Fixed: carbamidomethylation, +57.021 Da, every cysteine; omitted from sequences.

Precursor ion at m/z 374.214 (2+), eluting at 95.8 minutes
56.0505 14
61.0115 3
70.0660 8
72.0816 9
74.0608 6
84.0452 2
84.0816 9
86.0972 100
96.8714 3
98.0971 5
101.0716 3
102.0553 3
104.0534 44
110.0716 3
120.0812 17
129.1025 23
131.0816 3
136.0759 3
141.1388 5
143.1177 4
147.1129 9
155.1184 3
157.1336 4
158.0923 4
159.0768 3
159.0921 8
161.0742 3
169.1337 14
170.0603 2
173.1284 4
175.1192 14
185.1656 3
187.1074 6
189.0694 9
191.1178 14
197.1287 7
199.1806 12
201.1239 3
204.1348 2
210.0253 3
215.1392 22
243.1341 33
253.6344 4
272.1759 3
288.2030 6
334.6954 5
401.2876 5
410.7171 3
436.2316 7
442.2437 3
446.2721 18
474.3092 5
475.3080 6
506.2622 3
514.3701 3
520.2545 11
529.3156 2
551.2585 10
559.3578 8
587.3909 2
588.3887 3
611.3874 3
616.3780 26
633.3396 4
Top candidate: MGIGTLR
Match confidence: 0.98
Modifications: none; Elemental formula: C31H58N10O9S; Calculated monoisotopic mass: 746.4109 Da; Explained intensity: 40%; Cleavages seen: 5 of 6; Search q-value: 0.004; Precursor neutral mass: 746.413 Da; Specificity: one end was not made by the enzyme; Order not fixed by the main ion series: G4-T5
Peak labels:
immonium T	74.0608
immonium L/I	86.0972
immonium M	104.0534
y1-17	158.0923
a2	161.0742
y1	175.1192
b2	189.0694
y2	288.2030
y4	446.2721
y5	559.3578
y6	616.3780

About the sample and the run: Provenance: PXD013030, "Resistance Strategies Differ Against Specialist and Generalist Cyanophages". The sample: organism: Synechococcus; treatment: cyanophage infection. The peptides come from proteins digested with trypsin. The instrument in this experiment was Q Exactive; ions were fragmented by HCD.